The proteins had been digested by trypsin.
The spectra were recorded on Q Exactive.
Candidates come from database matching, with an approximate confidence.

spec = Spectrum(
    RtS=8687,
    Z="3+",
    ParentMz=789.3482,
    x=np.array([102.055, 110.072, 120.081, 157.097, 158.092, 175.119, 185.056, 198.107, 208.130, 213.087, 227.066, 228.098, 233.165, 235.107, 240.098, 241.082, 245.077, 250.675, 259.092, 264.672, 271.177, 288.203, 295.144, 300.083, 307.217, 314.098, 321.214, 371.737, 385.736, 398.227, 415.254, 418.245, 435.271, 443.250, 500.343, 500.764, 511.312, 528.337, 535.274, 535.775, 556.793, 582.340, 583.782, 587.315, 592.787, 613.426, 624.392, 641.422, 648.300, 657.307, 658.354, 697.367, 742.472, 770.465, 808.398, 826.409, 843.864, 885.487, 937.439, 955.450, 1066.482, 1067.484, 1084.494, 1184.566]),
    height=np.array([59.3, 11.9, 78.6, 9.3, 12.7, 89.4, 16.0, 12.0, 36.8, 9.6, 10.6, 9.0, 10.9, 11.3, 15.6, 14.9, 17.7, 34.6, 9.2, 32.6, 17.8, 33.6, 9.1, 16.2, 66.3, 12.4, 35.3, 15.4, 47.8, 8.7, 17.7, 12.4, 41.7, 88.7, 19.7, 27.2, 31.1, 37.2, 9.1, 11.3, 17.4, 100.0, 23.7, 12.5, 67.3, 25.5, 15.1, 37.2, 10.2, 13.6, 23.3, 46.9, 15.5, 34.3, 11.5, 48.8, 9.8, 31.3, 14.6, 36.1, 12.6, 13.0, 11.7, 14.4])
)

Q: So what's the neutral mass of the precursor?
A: It is 2365.023 Da, since (m/z − 1.00728) × 3 gives that value.

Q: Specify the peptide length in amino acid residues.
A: Its length is 17 residues.

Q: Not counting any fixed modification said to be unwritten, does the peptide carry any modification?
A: Yes: an iTRAQ 4-plex tag on the N-terminus and phosphorylation on S8.

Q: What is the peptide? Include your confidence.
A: [iTRAQ4plex]-RNLLEDDS[Phospho]DEEEDFFLR 0.99

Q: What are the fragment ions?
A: 102.055 (imm. E); 120.081 (imm. F); 158.092 (y1-NH3); 175.119 (y1); 208.130 (b2++); 227.066 (int ED-H2O); 241.082 (int EE-H2O); 245.077 (int ED); 259.092 (int EE); 264.672 (b3++); 271.177 (y2-NH3); 288.203 (y2); 295.144 (int FF); 321.214 (b4++); 385.736 (b5++); 398.227 (b2-NH3); 415.254 (b2); 418.245 (y3-NH3); 435.271 (y3); 443.250 (b6++); 500.343 (a3); 500.764 (b7++); 511.312 (b3-NH3); 528.337 (b3); 535.274 (b8-H3PO4++); 535.775 (b8-H3PO4++ isotope); 582.340 (y4); 592.787 (b9-H3PO4++); 613.426 (a4); 624.392 (b4-NH3); 641.422 (b4); 657.307 (b10-H3PO4++); 697.367 (y5); 742.472 (a5); 770.465 (b5); 808.398 (y6-H2O); 826.409 (y6); 843.864 (b13-H3PO4++); 885.487 (b6); 937.439 (y7-H2O); 955.450 (y7); 1066.482 (y8-H2O); 1067.484 (y8-H2O isotope); 1084.494 (y8); 1184.566 (b9-H3PO4)

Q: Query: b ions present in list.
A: b2, b3, b4, b5, b6 and b7.